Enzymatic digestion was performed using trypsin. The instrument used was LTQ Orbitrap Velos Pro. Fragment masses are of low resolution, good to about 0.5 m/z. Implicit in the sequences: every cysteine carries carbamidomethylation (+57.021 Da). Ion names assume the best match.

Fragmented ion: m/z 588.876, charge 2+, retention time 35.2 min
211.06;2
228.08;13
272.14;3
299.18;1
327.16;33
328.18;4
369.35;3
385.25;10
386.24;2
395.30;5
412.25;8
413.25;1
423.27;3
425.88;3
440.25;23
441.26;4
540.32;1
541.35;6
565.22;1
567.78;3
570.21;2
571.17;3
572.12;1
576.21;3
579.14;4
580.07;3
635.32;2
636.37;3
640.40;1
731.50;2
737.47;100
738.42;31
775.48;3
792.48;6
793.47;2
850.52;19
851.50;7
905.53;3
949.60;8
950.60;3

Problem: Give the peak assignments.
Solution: 272.14 is y2 +PR, 385.25 is y3 +L, 541.35 is y5 +GV, 737.47 is y7 +PV, 369.35 is y7^2+, 850.52 is y8 +L, 425.88 is y8^2+, 949.60 is y9 +V, 228.08 is b2 +LN, 327.16 is b3 +V, 440.25 is b4 +L, 636.37 is b6 +PV, 792.48 is b8 +GV, 905.53 is b9 +L, 211.06 is b2-NH3, 423.27 is b4-NH3, 775.48 is b8-NH3, 299.18 is a3, 412.25 is a4, 386.24 is y3 isotope, 441.26 is b4 isotope, 738.42 is y7 isotope, 793.47 is b8 isotope, 851.50 is y8 isotope, 950.60 is y9 isotope

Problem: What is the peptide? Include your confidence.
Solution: LNVLPVGVLPR
Probability correct: 99%
Other candidates: none

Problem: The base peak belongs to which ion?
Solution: mz=737.47; ion=y7; description=the last 7 residues (PVGVLPR), charge 1+